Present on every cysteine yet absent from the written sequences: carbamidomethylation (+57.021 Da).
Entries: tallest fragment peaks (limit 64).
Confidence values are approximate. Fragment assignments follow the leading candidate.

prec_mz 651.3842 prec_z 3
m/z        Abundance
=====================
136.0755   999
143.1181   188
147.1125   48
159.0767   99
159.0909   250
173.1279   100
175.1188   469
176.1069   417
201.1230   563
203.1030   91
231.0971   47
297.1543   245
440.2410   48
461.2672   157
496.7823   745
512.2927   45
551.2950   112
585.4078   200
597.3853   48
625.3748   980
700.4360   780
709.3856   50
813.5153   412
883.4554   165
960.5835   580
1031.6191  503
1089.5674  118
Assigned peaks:
- y1 +R, 175.1188
- y5, 585.4078
- y6 +D, 700.4360
- y7 +L, 813.5153
- y8 +F, 960.5835
- y9 +A, 1031.6191
- b5, 512.2927
- b6 +L, 625.3748
- b9++ +PAQ, 461.2672
- b10++ +A, 496.7823
- a6, 597.3853
- PAQ internal, 297.1543
Match: ARGVQLPAQAFLDVVVLR
Confidence: 90%
Next best: none found
Formula: C89H150N26O23
Monoisotopic mass: 1951.1367 Da
Error: -3.0 ppm
Bonds covered: 8 of 17
Protein match: 5-hydroxyisourate hydrolase (pucM, Q88F14)
Order not shown by the fragments: A1-Q5, P7-Q9, V14-L17

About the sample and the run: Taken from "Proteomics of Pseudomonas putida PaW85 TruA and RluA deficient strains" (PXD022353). Organism of origin: Pseudomonas putida KT2440. Digested with trypsin. The spectra were recorded on LTQ Orbitrap XL.